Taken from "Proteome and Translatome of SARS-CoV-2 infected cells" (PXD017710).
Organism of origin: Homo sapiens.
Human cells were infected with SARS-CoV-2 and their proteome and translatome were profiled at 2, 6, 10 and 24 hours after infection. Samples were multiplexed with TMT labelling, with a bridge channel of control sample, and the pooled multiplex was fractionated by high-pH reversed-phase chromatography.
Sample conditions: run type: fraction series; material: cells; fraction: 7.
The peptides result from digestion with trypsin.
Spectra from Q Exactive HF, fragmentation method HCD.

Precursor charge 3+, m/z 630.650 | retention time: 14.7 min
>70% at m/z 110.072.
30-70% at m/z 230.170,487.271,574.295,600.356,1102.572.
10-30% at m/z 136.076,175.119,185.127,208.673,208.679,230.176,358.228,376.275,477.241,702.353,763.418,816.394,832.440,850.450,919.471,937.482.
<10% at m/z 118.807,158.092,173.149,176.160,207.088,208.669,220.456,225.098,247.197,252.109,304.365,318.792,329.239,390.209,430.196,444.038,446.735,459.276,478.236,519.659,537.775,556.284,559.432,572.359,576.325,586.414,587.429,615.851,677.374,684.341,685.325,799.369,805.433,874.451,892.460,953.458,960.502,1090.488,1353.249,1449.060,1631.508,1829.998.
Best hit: (tmt)-QEIYSSHNQPSTGGR
Probability correct: 99%
PTMs: a TMT 6/10/11-plex tag on the N-terminus; Bond coverage: 12 of 14; Protein: Protein POF1B (POF1B, Q8WVV4); Location: 529-543
Peak identities:
ion	m/z
imm H	110.072
imm Y	136.076
y1-NH3	158.092
y1	175.119
int. SH-H2O	207.088
int. SH	225.098
cleaved tag	230.170
int. HN	252.109
b1	358.228
y4	390.209
a2	459.276
y5	477.241
b2	487.271
b7²⁺	537.775
y6-H2O	556.284
a3	572.359
y6	574.295
b3	600.356
y7-H2O	684.341
y7-NH3	685.325
y7	702.353
b4	763.418
y8-NH3	799.369
y8	816.394
b5-H2O	832.440
b5	850.450
b6-H2O	919.471
b6	937.482
y9	953.458